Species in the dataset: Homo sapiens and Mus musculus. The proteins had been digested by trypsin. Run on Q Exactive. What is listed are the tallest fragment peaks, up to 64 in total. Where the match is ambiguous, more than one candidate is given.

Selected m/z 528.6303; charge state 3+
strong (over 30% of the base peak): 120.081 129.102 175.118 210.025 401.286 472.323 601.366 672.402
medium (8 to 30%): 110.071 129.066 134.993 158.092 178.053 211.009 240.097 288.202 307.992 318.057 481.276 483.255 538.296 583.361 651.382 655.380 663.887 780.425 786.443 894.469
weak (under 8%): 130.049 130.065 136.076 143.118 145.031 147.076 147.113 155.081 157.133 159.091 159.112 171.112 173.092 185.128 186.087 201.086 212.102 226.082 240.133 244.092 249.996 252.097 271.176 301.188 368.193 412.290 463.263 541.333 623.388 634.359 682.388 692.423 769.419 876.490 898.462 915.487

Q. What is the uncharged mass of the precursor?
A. 1582.869 Da; that is (m/z − 1.00728) times 3.

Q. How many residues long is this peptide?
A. 14 amino acid residues.

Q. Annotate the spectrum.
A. 472.323: y4 | 601.366: y5 | 672.402: y6 | 401.286: y3 | 175.118: y1 | 786.443: y7 | 651.382: b6-H2O | 288.202: y2 | 538.296: b5-H2O | 481.276: b4-H2O | 894.469: b8-H2O | 240.097: b2-H2O | 780.425: b7-H2O | 663.887: y12^2 | 483.255: b9-H2O^2 | 655.380: y6-NH3 | 158.092: y1-NH3 | 201.086: int AE | 226.082: int EN-H2O | 157.133: int AL-CO | 412.290: int KLGL | 271.176: y2-NH3 | 769.419: y7-NH3 | 915.487: y8 | 898.462: y8-NH3 | 368.193: b3-H2O | 186.087: int NA | 185.128: int AL | 173.092: int AE-CO | 301.188: y5^2 | 143.118: int LG-CO | 171.112: int LG | 244.092: int EN

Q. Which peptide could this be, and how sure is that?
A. EQKLGLENAEALIR (0.99)

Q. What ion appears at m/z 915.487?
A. The ion at m/z 915.487 is y8, corresponding to the last 8 residues (ENAEALIR), charge 1+.

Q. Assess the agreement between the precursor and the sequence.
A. Referenced to the computed m/z of 528.6299, the error is +0.8 ppm.

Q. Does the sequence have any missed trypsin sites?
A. Cleavage was missed after K3, for a total of 1.

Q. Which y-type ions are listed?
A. y1, y2, y3, y4, y5, y6, y7, y8 and y12.